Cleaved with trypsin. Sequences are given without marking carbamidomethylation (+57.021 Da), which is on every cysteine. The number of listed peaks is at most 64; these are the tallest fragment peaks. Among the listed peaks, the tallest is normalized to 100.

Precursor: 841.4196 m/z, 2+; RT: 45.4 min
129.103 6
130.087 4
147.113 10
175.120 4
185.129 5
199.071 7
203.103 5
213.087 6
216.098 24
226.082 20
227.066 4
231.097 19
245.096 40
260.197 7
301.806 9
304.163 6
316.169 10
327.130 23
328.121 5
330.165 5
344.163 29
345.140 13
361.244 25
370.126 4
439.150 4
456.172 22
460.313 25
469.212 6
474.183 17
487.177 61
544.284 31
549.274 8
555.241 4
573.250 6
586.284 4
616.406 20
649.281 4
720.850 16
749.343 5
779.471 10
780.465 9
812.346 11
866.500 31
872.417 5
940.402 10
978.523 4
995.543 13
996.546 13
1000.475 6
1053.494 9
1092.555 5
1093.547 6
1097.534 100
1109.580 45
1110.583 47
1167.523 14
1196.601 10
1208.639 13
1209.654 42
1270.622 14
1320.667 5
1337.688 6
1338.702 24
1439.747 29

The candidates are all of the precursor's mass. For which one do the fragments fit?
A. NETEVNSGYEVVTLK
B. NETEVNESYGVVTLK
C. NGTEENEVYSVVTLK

B. In terms of matched b and y ions, the counts are 11 for A, 14 for B and 4 for C.

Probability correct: 98%
Peaks accounted for:
y1-H2O	129.103
y1-NH3	130.087
y1	147.113
a2	216.098
b2-H2O	226.082
b2-NH3	227.066
y2	260.197
b3-H2O	327.130
int. TEV	330.165
b3	345.140
y3	361.244
b4-H2O	456.172
y4	460.313
b4	474.183
b5-H2O	555.241
b5	573.250
y6	616.406
y7	779.471
y8	866.500
y9-NH3	978.523
y9	995.543
y9 iso1	996.546
y10-NH3	1092.555
y10	1109.580
y10 iso1	1110.583
y11	1208.639
y12-NH3	1320.667
y12	1337.688